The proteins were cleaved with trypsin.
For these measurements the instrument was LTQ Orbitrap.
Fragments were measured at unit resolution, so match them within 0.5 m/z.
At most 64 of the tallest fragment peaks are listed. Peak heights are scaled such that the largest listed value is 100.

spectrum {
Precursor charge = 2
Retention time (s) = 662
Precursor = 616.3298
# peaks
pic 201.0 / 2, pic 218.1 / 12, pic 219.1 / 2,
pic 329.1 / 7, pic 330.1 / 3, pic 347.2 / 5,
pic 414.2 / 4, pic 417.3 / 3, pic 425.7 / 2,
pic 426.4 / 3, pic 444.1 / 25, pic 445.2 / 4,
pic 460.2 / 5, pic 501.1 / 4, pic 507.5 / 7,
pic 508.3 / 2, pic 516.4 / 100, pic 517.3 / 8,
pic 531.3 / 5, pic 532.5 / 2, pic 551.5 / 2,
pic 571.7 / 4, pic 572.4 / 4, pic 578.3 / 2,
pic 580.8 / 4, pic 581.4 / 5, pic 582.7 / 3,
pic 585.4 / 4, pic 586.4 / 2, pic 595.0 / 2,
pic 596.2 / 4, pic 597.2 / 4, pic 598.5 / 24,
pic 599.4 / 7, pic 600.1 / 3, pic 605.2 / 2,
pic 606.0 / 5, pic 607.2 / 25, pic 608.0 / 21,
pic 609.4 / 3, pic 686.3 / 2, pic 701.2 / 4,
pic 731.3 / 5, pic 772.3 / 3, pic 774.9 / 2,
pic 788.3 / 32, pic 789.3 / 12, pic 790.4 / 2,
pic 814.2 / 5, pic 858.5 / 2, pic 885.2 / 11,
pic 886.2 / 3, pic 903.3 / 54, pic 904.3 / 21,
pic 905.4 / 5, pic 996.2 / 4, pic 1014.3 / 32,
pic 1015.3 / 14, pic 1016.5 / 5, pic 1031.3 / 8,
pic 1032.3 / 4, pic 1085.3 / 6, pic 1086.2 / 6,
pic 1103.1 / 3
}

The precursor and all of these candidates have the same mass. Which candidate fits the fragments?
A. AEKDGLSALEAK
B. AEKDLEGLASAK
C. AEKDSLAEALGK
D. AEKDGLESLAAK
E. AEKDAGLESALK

Choice A (AEKDGLSALEAK).

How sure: 0.99
Fragment assignments:
m/z 218.1: y(2)
m/z 347.2: y(3)
m/z 444.1: b(4)
m/z 445.2: b(4) iso1
m/z 460.2: y(4)
m/z 501.1: b(5)
m/z 516.4: y(10)^2+
m/z 531.3: y(5)
m/z 532.5: y(5) iso1
m/z 580.8: y(11)^2+
m/z 596.2: b(6)-H2O
m/z 600.1: y(6)-H2O
m/z 607.2: parent-H2O^2+
m/z 701.2: b(7)
m/z 731.3: y(7)
m/z 772.3: b(8)
m/z 788.3: y(8)
m/z 789.3: y(8) iso1
m/z 885.2: b(9)
m/z 886.2: b(9) iso1
m/z 903.3: y(9)
m/z 904.3: y(9) iso1
m/z 996.2: b(10)-H2O
m/z 1014.3: b(10)
m/z 1015.3: b(10) iso1
m/z 1031.3: y(10)
m/z 1032.3: y(10) iso1
m/z 1085.3: b(11)